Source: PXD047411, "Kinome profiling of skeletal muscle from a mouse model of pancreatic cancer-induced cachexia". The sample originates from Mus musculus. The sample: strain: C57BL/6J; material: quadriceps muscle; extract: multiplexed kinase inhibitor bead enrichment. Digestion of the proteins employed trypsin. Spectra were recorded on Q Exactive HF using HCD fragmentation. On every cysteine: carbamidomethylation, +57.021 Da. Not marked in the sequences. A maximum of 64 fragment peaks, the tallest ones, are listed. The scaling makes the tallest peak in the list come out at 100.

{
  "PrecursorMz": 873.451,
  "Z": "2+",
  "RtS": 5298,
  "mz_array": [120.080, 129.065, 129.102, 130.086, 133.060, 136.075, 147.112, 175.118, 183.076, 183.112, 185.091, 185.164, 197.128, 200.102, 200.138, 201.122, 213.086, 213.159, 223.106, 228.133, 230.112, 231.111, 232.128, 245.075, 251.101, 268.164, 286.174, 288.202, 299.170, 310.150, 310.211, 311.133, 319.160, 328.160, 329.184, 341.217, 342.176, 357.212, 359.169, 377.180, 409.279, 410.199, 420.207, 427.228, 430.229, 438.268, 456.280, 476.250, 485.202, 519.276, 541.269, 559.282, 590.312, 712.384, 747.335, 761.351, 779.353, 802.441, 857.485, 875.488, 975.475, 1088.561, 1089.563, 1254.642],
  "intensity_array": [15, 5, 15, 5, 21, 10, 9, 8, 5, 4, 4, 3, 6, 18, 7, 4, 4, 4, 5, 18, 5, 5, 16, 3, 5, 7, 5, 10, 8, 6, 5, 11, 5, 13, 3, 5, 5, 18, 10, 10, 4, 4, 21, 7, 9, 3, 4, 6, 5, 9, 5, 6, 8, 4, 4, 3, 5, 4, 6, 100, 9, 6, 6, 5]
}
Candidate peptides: {"FTQVTDSPVLVQAQVN": 0.99}
Calculated mass: 1744.8996 Da | Bond coverage: 8 of 15 | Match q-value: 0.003 | Protein's organism: Mus musculus
Fragment assignments: 120.08 is F immonium | 133.06 is y1 | 231.11 is b2-H2O | 232.13 is y2 | 342.18 is y3-H2O | 359.17 is b3-H2O | 377.18 is b3 | 476.25 is b4 | 559.28 is y5 | 761.35 is b7-H2O | 779.35 is b7 | 975.48 is b9 | 1088.56 is b10 | 1089.56 is b10 13C